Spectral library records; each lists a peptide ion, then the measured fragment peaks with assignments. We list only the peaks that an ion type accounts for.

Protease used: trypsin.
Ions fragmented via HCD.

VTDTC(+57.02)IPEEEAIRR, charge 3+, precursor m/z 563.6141
173.1284  43 a2
175.1191  26 y1
183.1122  5 b2-H2O
201.1228  24 b2
217.0814  13 internal-TD
227.1024  4 internal-PE
262.0852  13 internal-TC(+57.02)
298.1400  5 b3-H2O
359.1015  12 internal-DTC(+57.02)-H2O
377.1112  10 internal-DTC(+57.02)
387.2173  15 y6^2
399.1870  4 b4-H2O
500.2642  100 y8^2
556.8081  23 y9^2
636.8211  28 y10^2
644.3856  9 y5
687.3437  93 y11^2
687.8456  93 y11^2 iso1
735.8553  16 y12-H2O^2
744.8589  84 y12^2
745.3588  92 y12^2 iso1
786.3783  12 y13-H2O^2
795.3811  71 y13^2
795.8817  79 y13^2 iso1
982.4888  35 y8-NH3
999.5201  32 y8
How sure: 0.99

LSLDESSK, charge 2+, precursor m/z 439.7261
147.1123  50 y1
173.1282  61 a2
183.1130  11 b2-H2O
189.0876  9 internal-ES-CO
201.1228  31 b2
217.0820  8 internal-ES
234.1446  13 y2
245.0769  7 internal-DE
321.1756  13 y3
450.2202  10 y4
565.2457  38 y5
678.3315  46 y6
765.3572  100 y7
How sure: 0.99